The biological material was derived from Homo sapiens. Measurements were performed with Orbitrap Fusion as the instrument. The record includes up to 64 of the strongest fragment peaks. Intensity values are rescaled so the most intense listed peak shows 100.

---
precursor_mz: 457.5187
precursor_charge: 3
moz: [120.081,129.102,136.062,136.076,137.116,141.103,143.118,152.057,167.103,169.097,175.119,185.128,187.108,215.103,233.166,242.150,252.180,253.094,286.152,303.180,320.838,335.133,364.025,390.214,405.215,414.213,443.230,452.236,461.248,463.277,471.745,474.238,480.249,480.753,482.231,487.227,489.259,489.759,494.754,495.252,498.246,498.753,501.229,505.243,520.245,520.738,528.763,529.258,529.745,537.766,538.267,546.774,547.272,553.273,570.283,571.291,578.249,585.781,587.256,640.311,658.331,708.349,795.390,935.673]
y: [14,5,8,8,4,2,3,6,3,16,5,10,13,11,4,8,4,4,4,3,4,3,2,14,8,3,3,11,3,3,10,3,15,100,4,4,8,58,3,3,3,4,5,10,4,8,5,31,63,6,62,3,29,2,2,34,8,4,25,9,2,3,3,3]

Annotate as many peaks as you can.
185.128 [y1 +R[Label:13C(6)15N(4)]], 242.150 [y2 +G], 405.215 [y3 +Y], 335.133 [y5 2+ +PS[Phospho]], 215.103 [b2 +VD], 474.238 [y4-H3PO4], 571.291 [y5-H3PO4], 286.152 [y5-H3PO4 2+], 501.229 [y8-H3PO4 2+], 529.745 [y9-H3PO4 2+], 587.256 [y10-H3PO4 2+], 187.108 [a2], 136.076 [Imm-Y]

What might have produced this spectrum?
VDGPR[Label:13C(6)15N(4)]S[Phospho]PS[Phospho]YGR[Label:13C(6)15N(4)] (very high, 99%)

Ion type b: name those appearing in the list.
b2.